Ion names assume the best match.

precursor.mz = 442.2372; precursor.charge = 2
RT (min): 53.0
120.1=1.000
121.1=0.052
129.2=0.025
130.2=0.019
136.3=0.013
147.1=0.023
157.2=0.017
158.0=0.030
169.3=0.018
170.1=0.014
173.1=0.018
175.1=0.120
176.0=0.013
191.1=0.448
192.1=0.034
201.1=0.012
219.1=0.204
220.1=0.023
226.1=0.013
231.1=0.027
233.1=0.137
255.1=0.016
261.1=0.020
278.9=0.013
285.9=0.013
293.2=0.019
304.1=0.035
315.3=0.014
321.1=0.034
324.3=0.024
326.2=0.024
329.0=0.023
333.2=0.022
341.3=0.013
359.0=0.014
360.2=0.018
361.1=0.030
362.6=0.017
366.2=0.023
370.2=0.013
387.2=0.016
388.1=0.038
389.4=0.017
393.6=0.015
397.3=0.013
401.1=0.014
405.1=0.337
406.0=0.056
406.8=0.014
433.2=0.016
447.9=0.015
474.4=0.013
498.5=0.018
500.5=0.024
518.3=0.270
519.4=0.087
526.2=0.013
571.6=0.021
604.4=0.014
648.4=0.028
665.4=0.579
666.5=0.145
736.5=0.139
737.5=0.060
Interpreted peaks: y1 +R (175.1) | y2 +E (304.1) | y3 +T (405.1) | y4 +I (518.3) | y5 +F (665.4) | y5 2+ (333.2) | y6 +A (736.5) | b2 +FA (219.1) | b3 +F (366.2) | y1-NH3 (158.0) | y3-NH3 (388.1) | y5-NH3 (648.4) | a2 (191.1) | y3 isotope (406.0) | y4 isotope (519.4) | y5 isotope (666.5) | y6 isotope (737.5)
Proposed sequence: FAFITER (very high, 99%)
PTMs: none | Molecular formula: C42H62N10O11 | Calculated monoisotopic mass: 882.4600 Da | Matched intensity: 57% | Bond coverage: 6 of 6 | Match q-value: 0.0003 | Protein match: DNA topoisomerase 4 subunit B (parE, A0AAX3WA19) | Location: 668-674 | Precursor neutral mass: 882.460 Da | Order not shown by the fragments: none

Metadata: Sample origin: Methylorubrum extorquens PA1. Recorded for this sample: strain: PA1; material: bacterial cells. Proteolysis was carried out with trypsin. MS instrument: Orbitrap Fusion | fragmentation: HCD. Fragments were measured at unit resolution, so match them within 0.5 m/z.